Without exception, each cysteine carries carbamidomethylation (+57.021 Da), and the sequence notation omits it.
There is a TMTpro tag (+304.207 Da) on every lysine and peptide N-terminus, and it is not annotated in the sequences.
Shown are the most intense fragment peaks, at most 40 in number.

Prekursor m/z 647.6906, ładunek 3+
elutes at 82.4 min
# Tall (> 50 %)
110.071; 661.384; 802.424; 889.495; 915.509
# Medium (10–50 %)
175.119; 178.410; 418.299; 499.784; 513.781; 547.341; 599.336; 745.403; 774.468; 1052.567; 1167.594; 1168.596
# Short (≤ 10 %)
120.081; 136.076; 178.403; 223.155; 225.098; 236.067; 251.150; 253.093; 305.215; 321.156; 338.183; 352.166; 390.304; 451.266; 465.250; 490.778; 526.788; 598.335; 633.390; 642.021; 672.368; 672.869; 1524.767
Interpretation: IENIDHLGFFIYR (prob. 99%)
Mods: only the fixed ones
Bond coverage: 12 of 12
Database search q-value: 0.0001
Taxon: Homo sapiens
Observed mass: 1940.050 Da
Residues the ladder does not order: none
Identified fragments: {"175.119": "y1", "338.183": "y2", "451.266": "y3", "598.335": "y4", "745.403": "y5", "802.424": "y6", "915.509": "y7", "1052.567": "y8", "526.788": "y8^2+", "1167.594": "y9", "418.299": "b1", "547.341": "b2", "661.384": "b3", "774.468": "b4", "889.495": "b5", "513.781": "b6^2+", "672.368": "b9^2+", "321.156": "y2-NH3", "390.304": "a1", "633.390": "a3", "642.021": "p-NH3^3+", "223.155": "int. HL-CO", "225.098": "int. DH-CO", "251.150": "int. HL", "253.093": "int. DH", "352.166": "int. GFF", "465.250": "int. LGFF", "110.071": "imm(H)", "120.081": "imm(F)", "136.076": "imm(Y)", "305.215": "cleaved tag", "672.869": "b9^2+ 13C", "1168.596": "y9 13C"}

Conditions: Derived from Homo sapiens. Digestion protease: trypsin. Spectra were recorded on Orbitrap Fusion Lumos using HCD fragmentation.